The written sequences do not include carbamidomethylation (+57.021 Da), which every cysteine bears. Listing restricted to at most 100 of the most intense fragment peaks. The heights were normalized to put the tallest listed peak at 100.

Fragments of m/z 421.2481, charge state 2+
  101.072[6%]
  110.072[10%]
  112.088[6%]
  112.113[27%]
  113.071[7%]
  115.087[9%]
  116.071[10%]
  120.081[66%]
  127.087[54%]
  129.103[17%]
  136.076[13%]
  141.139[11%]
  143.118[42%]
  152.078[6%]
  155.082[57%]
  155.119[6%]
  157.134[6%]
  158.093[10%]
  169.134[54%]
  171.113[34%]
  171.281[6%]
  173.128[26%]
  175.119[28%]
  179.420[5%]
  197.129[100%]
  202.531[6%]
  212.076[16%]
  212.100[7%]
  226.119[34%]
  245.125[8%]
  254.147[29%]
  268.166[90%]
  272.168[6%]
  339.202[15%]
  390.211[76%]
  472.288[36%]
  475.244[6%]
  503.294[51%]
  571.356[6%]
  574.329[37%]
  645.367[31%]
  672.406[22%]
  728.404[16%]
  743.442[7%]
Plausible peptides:
1. [Delta:H(2)C(2)]-LGAALGASR (prob. 70%)
Precursor neutral mass: 840.482 Da
Labelled peaks: y1+ 175.119, y4+ 390.211, y5+ 503.294, y6+ 574.329, y7+ 645.367, b2+ 197.129, b3+ 268.166, b4+ 339.202, y1-NH3+ 158.093, y2-NH3+ 245.125, a1+ 112.113, a2+ 169.134, int LG-CO 143.118, int LG 171.113, imm(R-NH3) 112.088

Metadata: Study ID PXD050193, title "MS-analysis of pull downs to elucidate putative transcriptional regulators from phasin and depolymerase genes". The biological material was derived from Cupriavidus necator H16. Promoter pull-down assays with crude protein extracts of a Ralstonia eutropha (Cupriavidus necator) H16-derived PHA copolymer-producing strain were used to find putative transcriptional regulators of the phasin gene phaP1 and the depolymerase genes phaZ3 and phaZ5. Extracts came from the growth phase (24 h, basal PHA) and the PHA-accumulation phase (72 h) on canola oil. Sample conditions: strain: Re2058/pCB113 (derived from H16); material: promoter pull-down eluate from crude protein extract; medium: mineral salts medium with canola oil and urea; treatment: promoter DNA pull-down. Proteins were cut into peptides with trypsin. Run on Q Exactive HF. Fragments with a clear isotope pattern were recalculated as singly charged ions.